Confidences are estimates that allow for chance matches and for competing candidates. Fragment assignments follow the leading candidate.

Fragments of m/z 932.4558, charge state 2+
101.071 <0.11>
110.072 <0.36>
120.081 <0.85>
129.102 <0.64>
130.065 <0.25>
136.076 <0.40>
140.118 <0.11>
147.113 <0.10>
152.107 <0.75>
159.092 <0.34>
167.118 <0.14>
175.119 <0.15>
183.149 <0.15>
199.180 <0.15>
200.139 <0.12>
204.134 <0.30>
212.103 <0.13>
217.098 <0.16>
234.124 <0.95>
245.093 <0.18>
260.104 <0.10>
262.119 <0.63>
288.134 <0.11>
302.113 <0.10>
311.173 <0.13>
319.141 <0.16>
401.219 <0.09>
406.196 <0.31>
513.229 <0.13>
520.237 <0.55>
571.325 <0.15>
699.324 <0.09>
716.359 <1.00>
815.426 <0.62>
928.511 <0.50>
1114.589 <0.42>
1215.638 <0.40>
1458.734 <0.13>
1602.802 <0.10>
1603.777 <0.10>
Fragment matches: imm(F) 120.081 | y1-H2O 129.102 | y1 147.113 | imm(W) 159.092 | y2 204.134 | a2 234.124 | b2-NH3 245.093 | b2 262.119 | int WT 288.134 | b3-NH3 302.113 | int K(+68.03)N 311.173 | b3 319.141 | int TWL 401.219 | y4 406.196 | int K(+68.03)NSD 513.229 | y5 520.237 | y6 716.359 | y7 815.426 | y8 928.511 | y9 1114.589 | y10 1215.638 | y14 1602.802
First choice: NFGSGWTWLVK(+68.03)NSDGK, secure, 99%
Monoisotopic mass: 1862.8951 Da; Intensity explained: 71%; Backbone bonds with an ion: 11 of 15; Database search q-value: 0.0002; Protein match: Superoxide dismutase [Fe] (sodB, P0AGD5); Protein positions: 118-133; Observed mass: 1862.897 Da

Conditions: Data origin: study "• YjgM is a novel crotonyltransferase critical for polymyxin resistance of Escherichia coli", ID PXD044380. The analysed material came from Escherichia coli. Sample conditions: material: whole-cell protein; genotype: wild type; extract: crotonyl-lysine peptide enrichment. Proteolysis: trypsin. The fragmentation method was HCD, and the measurements were made on Q Exactive.